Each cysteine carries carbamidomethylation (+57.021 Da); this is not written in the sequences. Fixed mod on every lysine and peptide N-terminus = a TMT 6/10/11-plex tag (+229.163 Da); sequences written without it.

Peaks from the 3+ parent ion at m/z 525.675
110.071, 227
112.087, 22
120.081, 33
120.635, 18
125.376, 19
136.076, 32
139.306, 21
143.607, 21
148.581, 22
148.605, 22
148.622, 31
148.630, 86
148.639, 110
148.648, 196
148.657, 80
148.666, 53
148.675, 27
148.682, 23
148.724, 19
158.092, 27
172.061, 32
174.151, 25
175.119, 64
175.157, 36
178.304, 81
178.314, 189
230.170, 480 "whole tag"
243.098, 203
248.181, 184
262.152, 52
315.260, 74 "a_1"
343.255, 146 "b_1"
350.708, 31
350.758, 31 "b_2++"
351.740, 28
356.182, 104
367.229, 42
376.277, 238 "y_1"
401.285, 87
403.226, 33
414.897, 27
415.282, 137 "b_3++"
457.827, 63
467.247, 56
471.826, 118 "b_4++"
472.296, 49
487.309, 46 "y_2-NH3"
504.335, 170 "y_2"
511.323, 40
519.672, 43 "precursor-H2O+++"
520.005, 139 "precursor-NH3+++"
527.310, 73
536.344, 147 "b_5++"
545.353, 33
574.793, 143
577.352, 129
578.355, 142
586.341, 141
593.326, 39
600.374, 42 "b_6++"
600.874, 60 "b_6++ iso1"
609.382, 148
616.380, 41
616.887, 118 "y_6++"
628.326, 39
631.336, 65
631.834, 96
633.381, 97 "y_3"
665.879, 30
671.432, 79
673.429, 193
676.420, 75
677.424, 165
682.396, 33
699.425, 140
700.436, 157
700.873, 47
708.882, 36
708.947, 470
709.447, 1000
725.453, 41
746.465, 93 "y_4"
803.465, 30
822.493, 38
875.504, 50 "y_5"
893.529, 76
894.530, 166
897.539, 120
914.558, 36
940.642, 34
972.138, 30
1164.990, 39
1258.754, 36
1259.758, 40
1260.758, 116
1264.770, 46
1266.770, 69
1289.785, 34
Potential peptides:
  LKELEQK	confident
Modified residues: only the fixed ones
Molecular formula: C63[13C]12H130N13[15N]3O19
Monoisotopic mass: 1574.0012 Da
Matched intensity: 24%
Bond coverage: 6 of 6
Measured neutral mass: 1574.003 Da
Order not shown by the fragments: none

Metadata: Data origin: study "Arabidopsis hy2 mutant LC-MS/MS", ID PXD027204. Sample source (organism): Arabidopsis thaliana. The sample: strain: Col-4; material: seedlings; genotype: wild type; medium: half-strength Murashige and Skoog, 1% sucrose, agar; fraction: 5. Digest: trypsin. Measured on Orbitrap Fusion Lumos (HCD).